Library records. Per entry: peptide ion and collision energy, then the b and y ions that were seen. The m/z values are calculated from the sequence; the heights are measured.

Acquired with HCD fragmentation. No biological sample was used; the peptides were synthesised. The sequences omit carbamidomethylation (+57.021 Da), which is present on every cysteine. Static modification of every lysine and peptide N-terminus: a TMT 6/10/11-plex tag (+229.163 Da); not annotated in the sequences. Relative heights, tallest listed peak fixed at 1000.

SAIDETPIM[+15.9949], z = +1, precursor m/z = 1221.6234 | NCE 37
166.0532; 40 "y1"
279.1373; 30 "y2"
317.2022; 180 "b1"
376.1901; 60 "y3"
388.2393; 420 "b2"
477.2378; 10 "y4"
501.3234; 220 "b3"
616.3503; 1000 "b4"
745.3929; 560 "b5"
846.4406; 270 "b6"
943.4934; 30 "b7"
1056.5775; 20 "b8"

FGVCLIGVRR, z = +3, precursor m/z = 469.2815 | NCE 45
175.1190; 750 "y1"
244.1586; 30 "y4²⁺"
300.7007; 30 "y5²⁺"
357.2427; 10 "y6²⁺"
377.2386; 260 "b1"
430.2885; 10 "y3"
434.2601; 1000 "b2"
437.2580; 30 "y7²⁺"
487.3099; 100 "y4"
515.3029; 40 "y9²⁺"
533.3285; 700 "b3"
600.3940; 50 "y5"
693.3591; 270 "b4"
713.4781; 20 "y6"
806.4432; 30 "b5"
873.5087; 60 "y7"

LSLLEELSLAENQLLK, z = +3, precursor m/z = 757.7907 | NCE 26
343.2543; 20 "b1"
365.7549; 20 "y4²⁺"
376.2757; 770 "y1"
422.7763; 40 "y5²⁺"
487.2976; 20 "y6²⁺"
489.3598; 1000 "y2"
522.8162; 20 "y7²⁺"
543.3704; 40 "b3"
579.3582; 30 "y8²⁺"
602.4438; 620 "y3"
622.8742; 20 "y9²⁺"
656.4544; 110 "b4"
730.5024; 200 "y4"
785.4970; 150 "b5"
844.5453; 310 "y5"
914.5396; 300 "b6"
973.5880; 260 "y6"
1027.6237; 320 "b7"
1044.6251; 210 "y7"
1114.6558; 230 "b8"
1157.7091; 40 "y8"
1227.7397; 130 "b9"
1244.7412; 40 "y9"
1298.7769; 150 "b10"
1427.8195; 90 "b11"
1541.8624; 30 "b12"

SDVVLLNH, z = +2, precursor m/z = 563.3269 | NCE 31
156.0768; 710 "y1"
270.1197; 380 "y2"
317.2022; 20 "b1"
383.2037; 110 "y3"
432.2292; 170 "b2"
496.2878; 60 "y4"
531.2976; 260 "b3"
595.3562; 10 "y5"
630.3660; 740 "b4"
694.4246; 10 "y6"
743.4501; 1000 "b5"
856.5341; 590 "b6"
970.5771; 500 "b7"